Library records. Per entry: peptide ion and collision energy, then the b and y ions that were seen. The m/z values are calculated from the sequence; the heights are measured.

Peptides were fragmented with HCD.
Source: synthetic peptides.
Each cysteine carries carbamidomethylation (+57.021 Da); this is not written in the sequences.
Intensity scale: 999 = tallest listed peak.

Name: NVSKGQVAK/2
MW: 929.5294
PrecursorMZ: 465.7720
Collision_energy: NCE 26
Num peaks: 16
147.113 160 y1
214.119 250 b2
218.150 80 y2
301.151 30 b3
315.700 20 y6++
317.218 30 y3
359.216 130 y7++
408.751 110 y8++
445.277 10 y4
502.298 190 y5
614.326 40 b6
630.393 110 y6
713.394 50 b7
717.425 999 y7
784.431 60 b8
816.494 20 y8

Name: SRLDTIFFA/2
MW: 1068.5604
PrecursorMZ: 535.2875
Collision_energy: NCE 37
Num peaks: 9
237.123 559 y2
244.140 40 b2
357.224 10 b3
384.192 20 y3
472.251 340 b4
573.299 609 b5
686.383 999 b6
833.452 999 b7
980.520 30 b8

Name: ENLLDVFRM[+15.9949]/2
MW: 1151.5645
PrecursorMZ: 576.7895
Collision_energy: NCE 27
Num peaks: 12
166.053 110 y1
244.093 350 b2
322.154 90 y2
357.177 260 b3
398.705 20 y6++
469.223 270 y3
568.291 310 y4
585.288 20 b5
683.318 999 y5
796.402 589 y6
909.486 210 y7
987.526 40 b8

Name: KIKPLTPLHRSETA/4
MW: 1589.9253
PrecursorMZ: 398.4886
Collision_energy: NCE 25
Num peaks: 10
191.103 285 y2
242.186 143 b2
407.891 428 y11+++
455.741 428 y8++
467.617 714 b12+++
488.284 285 y13+++
501.300 999 b13+++
506.265 428 y9++
563.278 285 y5
611.333 571 y11++

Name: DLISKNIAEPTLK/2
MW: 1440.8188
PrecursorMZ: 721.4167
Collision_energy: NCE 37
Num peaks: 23
147.113 260 y1
229.118 719 b2
260.197 270 y2
342.202 130 b3
361.245 110 y3
429.234 90 b4
443.256 90 y8++
458.297 999 y4
507.303 30 y9++
550.819 50 y10++
557.329 20 b5
587.340 110 y5
607.361 20 y11++
658.377 310 y6
671.372 100 b6
771.461 170 y7
784.456 50 b7
855.493 40 b8
885.504 380 y8
984.536 70 b9
1013.599 100 y9
1100.631 240 y10
1213.715 50 y11

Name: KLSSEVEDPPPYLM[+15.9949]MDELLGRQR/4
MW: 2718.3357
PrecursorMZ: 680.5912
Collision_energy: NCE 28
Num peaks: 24
175.119 55 y1
242.186 28 b2
329.218 28 b3
387.206 28 b7++
436.259 42 y7++
444.719 55 b8++
493.245 111 b9++
541.772 42 b10++
545.293 153 b5
546.609 139 y13+++
559.293 28 y9++
578.960 569 y14+++
611.311 958 y15+++
632.810 83 y10++
644.361 236 b6
689.352 111 y11++
770.884 111 y12++
773.404 153 b7
819.411 999 y13++
867.937 721 y14++
888.431 749 b8
916.463 361 y15++
973.977 42 y16++
985.484 83 b9

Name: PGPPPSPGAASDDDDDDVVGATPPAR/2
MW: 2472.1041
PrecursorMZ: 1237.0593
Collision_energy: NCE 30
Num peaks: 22
155.081 290 b2
252.134 130 b3
349.187 180 b4
440.262 310 y4
446.240 30 b5
533.272 120 b6
541.309 30 y5
669.368 90 y7
758.383 40 b9
768.436 30 y8
867.505 120 y9
970.927 90 y20++
982.532 140 y10
1031.479 40 b12
1062.969 50 y22++
1097.559 90 y11
1111.496 549 y23++
1160.022 999 y24++
1188.533 50 y25++
1212.585 100 y12
1327.612 40 y13
1442.639 100 y14

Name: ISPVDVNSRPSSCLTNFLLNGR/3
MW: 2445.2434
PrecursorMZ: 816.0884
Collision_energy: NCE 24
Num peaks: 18
201.123 300 b2
346.183 50 y3
459.267 150 y4
572.352 100 y5
719.420 100 y6
739.875 100 y13++
807.401 100 b15++
817.925 50 y14++
833.463 100 y7
861.441 100 y15++
918.463 450 y16++
934.510 150 y8
967.997 250 y17++
968.516 300 b9
1025.510 849 y18++
1075.045 250 y19++
1123.571 999 y20++
1167.087 200 y21++

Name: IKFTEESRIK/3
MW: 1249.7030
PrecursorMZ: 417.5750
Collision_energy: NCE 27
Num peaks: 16
147.113 40 y1
242.186 70 b2
252.169 70 y4++
316.690 30 y5++
381.211 50 y6++
389.255 20 b3
416.298 10 y3
431.735 180 y7++
496.264 150 b8++
503.330 120 y4
505.269 999 y8++
569.317 809 y9++
632.373 130 y5
761.415 250 y6
862.463 180 y7
1009.531 80 y8

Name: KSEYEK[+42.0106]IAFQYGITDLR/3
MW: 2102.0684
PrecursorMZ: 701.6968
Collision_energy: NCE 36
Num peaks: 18
175.119 230 y1
288.203 999 y2
345.177 30 b3
403.230 50 y3
404.198 240 b6++
504.278 190 y4
617.362 120 y5
637.283 50 b5
674.383 869 y6
807.388 529 b6
837.446 889 y7
920.472 340 b7
965.505 260 y8
991.509 390 b8
1112.573 200 y9
1138.578 140 b9
1183.611 90 y10
1266.636 40 b10

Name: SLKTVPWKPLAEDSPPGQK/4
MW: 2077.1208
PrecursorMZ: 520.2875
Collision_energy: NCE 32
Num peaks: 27
147.113 110 y1
201.123 70 b2
215.126 30 y4++
263.653 529 y5++
275.171 40 y2
307.169 40 y6++
329.218 120 b3
332.193 130 y3
429.246 999 y4
517.272 20 y14+++
518.284 20 b14+++
526.298 769 y5
529.334 400 b5
569.791 10 y11++
575.853 60 b10++
611.371 60 b11++
613.330 210 y6
626.387 40 b6
675.893 30 b12++
728.357 130 y7
733.406 140 b13++
776.922 20 b14++
812.466 50 b7
857.400 20 y8
928.437 10 y9
940.561 40 b8
1138.574 40 y11

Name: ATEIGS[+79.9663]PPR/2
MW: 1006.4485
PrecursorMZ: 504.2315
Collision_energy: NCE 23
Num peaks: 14
173.092 310 b2
175.119 60 y1
272.172 30 y2
302.135 430 b3
353.668 40 y6++
369.224 370 y3
415.219 170 b4
418.189 190 y7++
468.713 140 y8++
472.240 90 b5
536.223 70 y4
593.244 999 y5
706.328 639 y6
835.371 420 y7